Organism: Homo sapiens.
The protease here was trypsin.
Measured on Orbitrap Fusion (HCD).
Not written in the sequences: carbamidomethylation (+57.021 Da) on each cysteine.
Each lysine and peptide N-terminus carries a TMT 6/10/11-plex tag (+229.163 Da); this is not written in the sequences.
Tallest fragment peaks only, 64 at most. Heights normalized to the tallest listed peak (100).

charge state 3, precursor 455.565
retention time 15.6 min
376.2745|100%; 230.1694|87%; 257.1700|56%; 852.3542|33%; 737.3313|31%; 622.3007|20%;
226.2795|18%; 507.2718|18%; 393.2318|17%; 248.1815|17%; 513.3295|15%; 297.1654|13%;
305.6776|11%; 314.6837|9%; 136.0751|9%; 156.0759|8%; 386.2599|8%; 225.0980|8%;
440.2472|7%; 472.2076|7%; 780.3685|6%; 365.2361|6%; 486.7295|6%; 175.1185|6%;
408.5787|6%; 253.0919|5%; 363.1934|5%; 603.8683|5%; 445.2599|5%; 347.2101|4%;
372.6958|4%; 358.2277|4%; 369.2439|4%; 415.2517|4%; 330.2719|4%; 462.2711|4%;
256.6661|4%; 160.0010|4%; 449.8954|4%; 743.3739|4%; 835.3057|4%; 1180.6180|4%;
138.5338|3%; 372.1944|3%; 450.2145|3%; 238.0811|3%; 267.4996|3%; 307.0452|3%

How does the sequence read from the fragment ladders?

The uncharged mass of the precursor at m/z 455.565 (3+) is 1363.673 Da.

Starting from a proton (1.007), the b series reads from the N-terminus:
b1 393.2318: +392.2245 = Y with the terminal +229.16
b2 507.2718: +114.0400 = N
b3 622.3007: +115.0289 = D
b4 737.3313: +115.0306 = D
b5 852.3542: +115.0229 = D
From the last b ion to the whole peptide (MH+, less water): 494.32 = possibly H + K(+229.16) (order not shown)

Result: YNDDD{494.32}, incomplete where a mass is shown.

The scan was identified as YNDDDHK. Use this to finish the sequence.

Gap 494.32 -> HK[+229.1629] (494.317)
Its calculated mass is 1363.677 Da, and the precursor gives 1363.673.

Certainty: 0.99
Ions assigned: 136.0751 -> Y immonium, 225.0980 -> int DH-CO, 230.1694 -> tag ion, 253.0919 -> int DH, 257.1700 -> y2 2+, 305.6776 -> y3-H2O 2+, 314.6837 -> y3 2+, 363.1934 -> y4-H2O 2+, 365.2361 -> a1, 372.1944 -> y4 2+, 376.2745 -> y1, 393.2318 -> b1, 449.8954 -> prec-NH3 3+, 486.7295 -> y6 2+, 507.2718 -> b2, 513.3295 -> y2, 622.3007 -> b3, 737.3313 -> b4, 852.3542 -> b5